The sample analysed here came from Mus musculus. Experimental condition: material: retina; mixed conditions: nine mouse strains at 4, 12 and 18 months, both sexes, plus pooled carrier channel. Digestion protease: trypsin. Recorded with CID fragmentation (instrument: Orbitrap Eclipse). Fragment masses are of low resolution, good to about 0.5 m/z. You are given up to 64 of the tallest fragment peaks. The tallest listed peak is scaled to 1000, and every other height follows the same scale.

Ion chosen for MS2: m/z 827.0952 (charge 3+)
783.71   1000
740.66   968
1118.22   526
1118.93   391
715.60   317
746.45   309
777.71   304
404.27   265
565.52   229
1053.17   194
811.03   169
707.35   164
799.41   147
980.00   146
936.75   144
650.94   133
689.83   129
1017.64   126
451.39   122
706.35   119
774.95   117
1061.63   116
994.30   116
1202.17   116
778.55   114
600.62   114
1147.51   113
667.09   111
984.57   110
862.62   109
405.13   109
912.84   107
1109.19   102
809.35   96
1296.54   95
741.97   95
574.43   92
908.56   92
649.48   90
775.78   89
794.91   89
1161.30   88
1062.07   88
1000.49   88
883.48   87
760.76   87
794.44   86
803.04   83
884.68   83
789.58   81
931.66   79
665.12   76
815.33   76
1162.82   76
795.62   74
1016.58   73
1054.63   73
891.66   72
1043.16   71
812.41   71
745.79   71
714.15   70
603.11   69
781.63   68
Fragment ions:
1000.49 → y9+
404.27 → b1+
715.60 → b4+
812.41 → b5+
883.48 → b6+
984.57 → b7+
667.09 → b10++
740.66 → b11++
936.75 → b15++
980.00 → b16++
1061.63 → b17++
1118.22 → b18++
931.66 → y17-H2O++
794.44 → b5-H2O+
1109.19 → b18-H2O++
1147.51 → y10+ or b8+
Proposed sequence: [TMTpro]-VPVDPATYGQFYGGDSYIIL (confidence 90%)
Modifications: a TMTpro tag on the N-terminus
Molecular formula: C111[13C]7H172N22[15N]2O34
Theoretical neutral mass: 2478.2643 Da
Mass error: -0.2 ppm
Backbone bonds with an ion: 11 of 19
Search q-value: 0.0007
Precursor neutral mass: 2478.264 Da